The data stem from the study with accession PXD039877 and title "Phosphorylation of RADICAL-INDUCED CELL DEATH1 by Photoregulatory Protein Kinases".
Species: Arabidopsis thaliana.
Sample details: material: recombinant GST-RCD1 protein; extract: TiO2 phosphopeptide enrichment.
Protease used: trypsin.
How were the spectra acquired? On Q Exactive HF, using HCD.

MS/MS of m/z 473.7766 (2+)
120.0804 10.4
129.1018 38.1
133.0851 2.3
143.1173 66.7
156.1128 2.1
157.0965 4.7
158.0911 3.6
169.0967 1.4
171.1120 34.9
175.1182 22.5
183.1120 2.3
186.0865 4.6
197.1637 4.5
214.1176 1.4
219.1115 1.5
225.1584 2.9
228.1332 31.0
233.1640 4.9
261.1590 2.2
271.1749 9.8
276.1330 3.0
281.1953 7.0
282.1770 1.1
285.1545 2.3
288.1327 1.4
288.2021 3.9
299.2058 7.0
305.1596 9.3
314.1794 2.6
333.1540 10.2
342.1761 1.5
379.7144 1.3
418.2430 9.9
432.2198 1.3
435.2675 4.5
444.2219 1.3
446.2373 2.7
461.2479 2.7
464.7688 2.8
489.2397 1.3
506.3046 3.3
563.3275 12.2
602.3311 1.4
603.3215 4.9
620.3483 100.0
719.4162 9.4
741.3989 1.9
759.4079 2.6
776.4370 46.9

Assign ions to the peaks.
y1 +R = 175.12; y2 +I = 288.20; y3 +F = 435.27; y4 +A = 506.30; y5 +G = 563.33; y6 +G = 620.35; y7 +V = 719.42; y8 +G = 776.44; b2 +GL = 171.11; b3 +G = 228.13; y1-NH3 = 158.09; y2-NH3 = 271.17; y3-NH3 = 418.24; y6-NH3 = 603.32; y8-NH3 = 759.41; a2 = 143.12; prec-H2O^2 = 464.77; int. GV-CO = 129.10; int. GV = 157.10; int. GGA = 186.09; int. GVG = 214.12; int. AF = 219.11; int. FI-CO = 233.16; int. FI = 261.16; int. GAF = 276.13; int. VGGA = 285.15; int. GGAF = 333.15; Imm-F = 120.08

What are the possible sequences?
GLGVGGAFIR
Confidence in the match: 0.99

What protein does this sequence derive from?
Inactive poly [ADP-ribose] polymerase RCD1 (RCD1, Q8RY59), residues 347 to 356; number of other genes with the same peptide: 4.